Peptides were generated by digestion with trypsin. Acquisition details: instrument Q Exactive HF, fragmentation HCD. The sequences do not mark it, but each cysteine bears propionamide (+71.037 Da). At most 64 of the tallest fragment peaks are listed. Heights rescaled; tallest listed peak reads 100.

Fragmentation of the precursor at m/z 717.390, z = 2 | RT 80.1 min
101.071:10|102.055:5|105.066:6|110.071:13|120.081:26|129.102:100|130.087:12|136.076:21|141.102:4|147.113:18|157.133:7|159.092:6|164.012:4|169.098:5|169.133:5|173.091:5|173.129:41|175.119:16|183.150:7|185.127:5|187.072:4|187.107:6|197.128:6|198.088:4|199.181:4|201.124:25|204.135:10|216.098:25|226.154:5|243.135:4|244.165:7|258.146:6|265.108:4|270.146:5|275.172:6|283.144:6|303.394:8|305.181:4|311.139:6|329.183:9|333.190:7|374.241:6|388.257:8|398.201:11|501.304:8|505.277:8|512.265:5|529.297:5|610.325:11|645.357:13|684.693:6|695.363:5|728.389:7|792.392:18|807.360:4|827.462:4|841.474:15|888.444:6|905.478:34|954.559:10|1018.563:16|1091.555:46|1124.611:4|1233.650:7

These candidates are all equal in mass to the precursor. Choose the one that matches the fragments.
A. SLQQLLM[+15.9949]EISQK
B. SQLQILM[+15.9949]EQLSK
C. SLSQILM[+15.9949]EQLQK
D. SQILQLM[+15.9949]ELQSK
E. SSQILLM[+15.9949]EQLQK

The answer is SLSQILM[+15.9949]EQLQK, option C. In terms of matched b and y ions, the counts are 5 for A, 3 for B, 10 for C, 3 for D and 8 for E.

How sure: confident, 99%
Marked peaks:
m/z 101.071: imm. Q
m/z 102.055: imm. E
m/z 129.102: y1-18
m/z 130.087: y1-17
m/z 147.113: y1
m/z 173.129: a2
m/z 201.124: b2
m/z 258.146: y2-17
m/z 270.146: b3-18
m/z 275.172: y2
m/z 329.183: internal-LSQ
m/z 388.257: y3
m/z 398.201: b4-18
m/z 501.304: a5
m/z 529.297: b5
m/z 645.357: y5
m/z 792.392: y6
m/z 841.474: y7-64
m/z 888.444: y7-17
m/z 905.478: y7
m/z 954.559: y8-64
m/z 1018.563: y8
m/z 1233.650: y10